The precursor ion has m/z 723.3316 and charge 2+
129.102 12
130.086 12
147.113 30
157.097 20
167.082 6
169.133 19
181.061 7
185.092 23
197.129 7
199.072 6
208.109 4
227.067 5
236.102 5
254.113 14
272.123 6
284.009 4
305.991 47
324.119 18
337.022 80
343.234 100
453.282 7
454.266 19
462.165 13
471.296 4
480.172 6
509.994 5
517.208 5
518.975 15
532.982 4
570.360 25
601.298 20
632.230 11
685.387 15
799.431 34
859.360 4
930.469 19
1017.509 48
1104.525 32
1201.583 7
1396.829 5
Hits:
- EDPSSMNDVQPVK 0.99
PTMs: none
Calculated mass: 1444.6504 Da
Share of listed intensity explained: 71%
From protein: Uncharacterized protein C12orf50 (C12orf50, Q8NA57)
Observed mass: 1444.649 Da
Order not fixed by the main ion series: E1-D2, P11-V12
Fragment annotation: 129.102 -> y1-H2O+, 130.086 -> y1-NH3+, 147.113 -> y1+, 157.097 -> int. PS-CO, 167.082 -> int. PS-H2O, 169.133 -> int. PV-CO, 185.092 -> int. PS, 197.129 -> int. PV, 227.067 -> b2-H2O+, 254.113 -> int. PSS-H2O, 272.123 -> int. PSS, 324.119 -> b3-H2O+, 343.234 -> y3+, 453.282 -> y4-H2O+, 454.266 -> y4-NH3+, 471.296 -> y4+, 517.208 -> int. PSSMN, 570.360 -> y5+, 601.298 -> y11++, 632.230 -> int. PSSMND, 685.387 -> y6+, 799.431 -> y7+, 930.469 -> y8+, 1017.509 -> y9+, 1104.525 -> y10+, 1201.583 -> y11+

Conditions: Sample: Homo sapiens. For digestion, trypsin was used. The experiment used HCD for fragmentation.